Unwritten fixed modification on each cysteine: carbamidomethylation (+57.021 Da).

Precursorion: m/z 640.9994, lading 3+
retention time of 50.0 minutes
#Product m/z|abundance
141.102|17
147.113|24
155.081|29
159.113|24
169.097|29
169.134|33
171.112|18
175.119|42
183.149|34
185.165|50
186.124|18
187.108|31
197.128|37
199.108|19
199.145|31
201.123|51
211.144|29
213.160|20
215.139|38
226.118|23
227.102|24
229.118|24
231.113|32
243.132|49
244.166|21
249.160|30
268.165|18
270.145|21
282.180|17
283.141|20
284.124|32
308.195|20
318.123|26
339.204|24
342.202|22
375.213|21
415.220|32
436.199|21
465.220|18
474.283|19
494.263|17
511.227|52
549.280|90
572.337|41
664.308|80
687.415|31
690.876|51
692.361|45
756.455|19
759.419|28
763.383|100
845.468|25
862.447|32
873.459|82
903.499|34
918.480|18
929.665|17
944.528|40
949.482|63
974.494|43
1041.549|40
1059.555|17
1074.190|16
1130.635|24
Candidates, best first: {"AFRVPTSNVSVVDLTCR": "90%"}
Molecular formula: C82H137N25O26S; Monoisotopic mass: 1919.9887 Da; Precursor mass error: -6.4 ppm; Bonds covered: 11 of 16; Protein match: Glyceraldehyde-3-phosphate dehydrogenase (MMYC01_202119, G0Z838); Location: 231-247; Organism: Madurella mycetomatis; Observed mass: 1919.976 Da; Order not shown by the fragments: A1-R3, P5-S7, T15-C16
Peak labels: y1 175.119 | y2-NH3 318.123 | b3 375.213 | y3 436.199 | b4 474.283 | y4 549.280 | y5 664.308 | b7 759.419 | y6 763.383 | a8 845.468 | y7 862.447 | b8 873.459 | y8 949.482 | b10-H2O 1041.549 | b10 1059.555

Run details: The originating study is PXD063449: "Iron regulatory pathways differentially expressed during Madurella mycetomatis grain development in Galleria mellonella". The biological source of the sample is Madurella mycetomatis. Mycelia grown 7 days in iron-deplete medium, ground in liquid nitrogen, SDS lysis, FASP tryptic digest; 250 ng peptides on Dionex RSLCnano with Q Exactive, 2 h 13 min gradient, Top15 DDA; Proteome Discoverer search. Digestion: trypsin. Instrument used: Q Exactive. Fragmentation used: HCD.